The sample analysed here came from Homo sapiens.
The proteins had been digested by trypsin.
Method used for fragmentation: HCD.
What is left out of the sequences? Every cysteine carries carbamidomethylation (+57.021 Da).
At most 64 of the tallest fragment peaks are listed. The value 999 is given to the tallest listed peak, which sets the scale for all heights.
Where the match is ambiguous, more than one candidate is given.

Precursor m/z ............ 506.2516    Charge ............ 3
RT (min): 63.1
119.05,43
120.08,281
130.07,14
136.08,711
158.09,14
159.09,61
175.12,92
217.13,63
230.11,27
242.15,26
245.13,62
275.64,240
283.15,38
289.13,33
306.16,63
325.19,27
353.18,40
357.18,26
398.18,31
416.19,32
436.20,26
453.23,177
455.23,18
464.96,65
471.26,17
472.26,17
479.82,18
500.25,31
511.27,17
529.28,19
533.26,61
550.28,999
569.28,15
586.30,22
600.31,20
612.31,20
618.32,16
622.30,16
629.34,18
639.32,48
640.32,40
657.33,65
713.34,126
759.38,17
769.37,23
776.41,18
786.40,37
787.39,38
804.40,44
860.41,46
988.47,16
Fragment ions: 120.08 imm. F | 136.08 imm. Y | 158.09 y1-NH3+ | 159.09 imm. W | 175.12 y1+ | 217.13 PF-CO internal | 230.11 TQ internal | 242.15 QL internal | 245.13 PF internal | 275.64 y4++ | 289.13 y2-NH3+ | 306.16 y2+ | 357.18 y5++ | 398.18 b3-H2O+ | 416.19 b3+ | 436.20 y3-NH3+ | 453.23 y3+ | 500.25 prec-H2O+++ | 511.27 b4-H2O+ | 529.28 b4+ | 533.26 y4-NH3+ | 550.28 y4+ | 586.30 b5+ | 629.34 a6+ | 639.32 b6-H2O+ | 657.33 b6+ | 713.34 y5+ | 776.41 a7+ | 786.40 b7-H2O+ | 804.40 b7+ | 860.41 y6+ | 988.47 y8+
Assignment: WTQLGAFYPFMR [99%]
Precursor mass error: -0.2 ppm
Bond coverage: 9 of 11
Protein match: Lysosomal alpha-glucosidase (GAA, P10253)
Species: Homo sapiens